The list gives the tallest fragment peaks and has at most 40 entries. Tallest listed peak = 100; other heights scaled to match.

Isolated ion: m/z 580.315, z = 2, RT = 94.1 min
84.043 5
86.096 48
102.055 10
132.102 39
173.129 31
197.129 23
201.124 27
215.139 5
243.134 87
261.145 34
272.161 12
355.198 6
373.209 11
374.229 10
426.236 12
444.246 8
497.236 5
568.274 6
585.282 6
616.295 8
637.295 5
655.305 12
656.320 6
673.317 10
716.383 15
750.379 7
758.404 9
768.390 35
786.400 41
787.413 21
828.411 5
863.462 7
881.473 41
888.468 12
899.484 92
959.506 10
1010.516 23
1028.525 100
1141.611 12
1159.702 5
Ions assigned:
* 132.102 = y1 +L
* 261.145 = y2 +E
* 374.229 = y3 +I
* 716.383 = y7
* 787.413 = y8 +A
* 888.468 = y9 +T
* 959.506 = y10 +A
* 201.124 = b2 +SL
* 272.161 = b3 +A
* 373.209 = b4 +T
* 444.246 = b5 +A
* 616.295 = b7 +GD
* 673.317 = b8 +G
* 786.400 = b9 +L
* 899.484 = b10 +I
* 1028.525 = b11 +E
* 243.134 = y2-H2O
* 355.198 = b4-H2O
* 426.236 = b5-H2O
* 655.305 = b8-H2O
* 768.390 = b9-H2O
* 881.473 = b10-H2O
* 1010.516 = b11-H2O
* 173.129 = a2
* 758.404 = a9
* 84.043 = Imm-E-H2O
* 86.096 = Imm-L/I
* 102.055 = Imm-E
Likeliest peptide: SLATAGDGLIEL
Confidence in the match: 99%
Next best: none found
Modified residues: none
Monoisotopic mass: 1158.6132 Da
From protein: Prohibitin 1 (PHB1, P35232)
Protein positions: 227-238
Organism: Homo sapiens
Observed mass: 1158.615 Da
Residues whose order the peaks leave open: S1-L2, G6-D7

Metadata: Sample: Homo sapiens. The sample: run type: fraction series; strain: SK-N-MC expressing HLA-A*02:01; material: cells; health: Ewing sarcoma; treatment: untreated; extract: HLA class I peptides (bb7.2 immunoprecipitation); fraction: 10. No protease was used to prepare these peptides. Instrument = Orbitrap Fusion.